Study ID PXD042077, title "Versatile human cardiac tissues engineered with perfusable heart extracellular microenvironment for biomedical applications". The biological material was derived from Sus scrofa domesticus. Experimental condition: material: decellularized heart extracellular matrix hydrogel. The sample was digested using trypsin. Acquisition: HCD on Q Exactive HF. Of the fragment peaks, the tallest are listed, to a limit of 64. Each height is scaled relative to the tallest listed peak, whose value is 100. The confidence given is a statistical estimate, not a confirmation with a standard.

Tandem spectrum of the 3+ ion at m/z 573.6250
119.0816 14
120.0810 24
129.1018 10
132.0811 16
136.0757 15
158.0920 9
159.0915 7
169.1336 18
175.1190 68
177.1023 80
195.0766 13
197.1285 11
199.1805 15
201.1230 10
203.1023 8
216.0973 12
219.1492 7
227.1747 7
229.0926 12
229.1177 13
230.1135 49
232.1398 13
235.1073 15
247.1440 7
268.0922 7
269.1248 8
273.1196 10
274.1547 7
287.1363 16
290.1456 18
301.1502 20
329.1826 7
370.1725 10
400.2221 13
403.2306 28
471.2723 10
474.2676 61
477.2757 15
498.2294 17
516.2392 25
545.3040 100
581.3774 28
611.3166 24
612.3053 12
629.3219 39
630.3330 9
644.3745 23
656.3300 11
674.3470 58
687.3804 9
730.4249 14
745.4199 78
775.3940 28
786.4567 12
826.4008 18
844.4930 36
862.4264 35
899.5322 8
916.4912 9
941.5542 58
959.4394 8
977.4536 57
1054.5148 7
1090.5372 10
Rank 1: TQASQLLDSTEAALDR (prob. 99%)
Error: +2.9 ppm
Explained intensity: 56%
Bonds covered: 13 of 15
Observed mass: 1717.853 Da
Order not fixed by the main ion series: T1-Q2, S4-Q5
Marked peaks: 158.0920 y1-NH3, 175.1190 y1, 199.1805 int(LL-CO), 201.1230 int(LD-CO), 216.0973 int(SQ), 227.1747 int(LL), 229.1177 int(LD), 230.1135 b2, 269.1248 int(QAS-H2O), 273.1196 y2-NH3, 287.1363 int(QAS), 290.1456 y2, 301.1502 b3, 329.1826 int(SQL), 370.1725 b4-H2O, 400.2221 int(ASQL), 403.2306 y3, 474.2676 y4, 498.2294 b5-H2O, 516.2392 b5, 545.3040 y5, 611.3166 b6-H2O, 629.3219 b6, 656.3300 y6-H2O, 674.3470 y6, 775.3940 y7, 862.4264 y8, 959.4394 y9-H2O, 977.4536 y9, 1090.5372 y10